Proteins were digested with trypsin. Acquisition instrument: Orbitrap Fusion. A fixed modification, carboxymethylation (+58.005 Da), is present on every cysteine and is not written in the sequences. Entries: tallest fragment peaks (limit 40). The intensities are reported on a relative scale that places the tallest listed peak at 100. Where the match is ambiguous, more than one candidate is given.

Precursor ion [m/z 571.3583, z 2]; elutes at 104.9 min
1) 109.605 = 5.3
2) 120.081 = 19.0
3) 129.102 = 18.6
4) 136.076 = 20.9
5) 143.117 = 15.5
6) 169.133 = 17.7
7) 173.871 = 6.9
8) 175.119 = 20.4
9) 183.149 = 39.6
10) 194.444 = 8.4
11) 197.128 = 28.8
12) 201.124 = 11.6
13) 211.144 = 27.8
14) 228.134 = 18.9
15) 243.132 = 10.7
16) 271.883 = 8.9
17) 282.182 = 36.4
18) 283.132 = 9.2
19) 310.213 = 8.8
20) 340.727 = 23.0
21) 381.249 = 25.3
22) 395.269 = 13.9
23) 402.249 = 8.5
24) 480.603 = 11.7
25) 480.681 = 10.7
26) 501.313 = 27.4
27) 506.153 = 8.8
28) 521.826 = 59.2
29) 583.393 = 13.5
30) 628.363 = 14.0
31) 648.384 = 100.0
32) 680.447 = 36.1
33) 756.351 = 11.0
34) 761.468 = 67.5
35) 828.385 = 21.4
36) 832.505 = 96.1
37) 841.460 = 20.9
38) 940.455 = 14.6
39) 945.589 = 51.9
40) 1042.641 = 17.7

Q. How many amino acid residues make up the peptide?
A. Peptide length = 10 residues.

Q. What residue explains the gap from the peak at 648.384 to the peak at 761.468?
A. The gap equals 113.084 and corresponds to leucine or isoleucine (L/I), which has a residue mass of 113.084.

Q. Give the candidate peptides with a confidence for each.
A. VPLALFVLNR, secure

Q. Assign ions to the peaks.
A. 175.119 y1 | 402.249 y3 | 501.313 y4 | 648.384 y5 | 761.468 y6 | 832.505 y7 | 945.589 y8 | 1042.641 y9 | 521.826 y9^2 | 197.128 b2 | 310.213 b3 | 381.249 b4 | 169.133 a2 | 183.149 internal PL-28 | 211.144 internal PL | 228.134 internal LN | 282.182 internal PLA | 395.269 internal PLAL | 120.081 imm(F)

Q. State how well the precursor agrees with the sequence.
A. theoretical_mz=571.3582; error=+0.1 ppm.

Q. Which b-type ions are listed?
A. b2, b3 and b4.

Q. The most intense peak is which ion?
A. m/z 648.384 is y5: the last 5 residues (FVLNR), charge 1+.

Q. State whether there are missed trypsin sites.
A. There are none.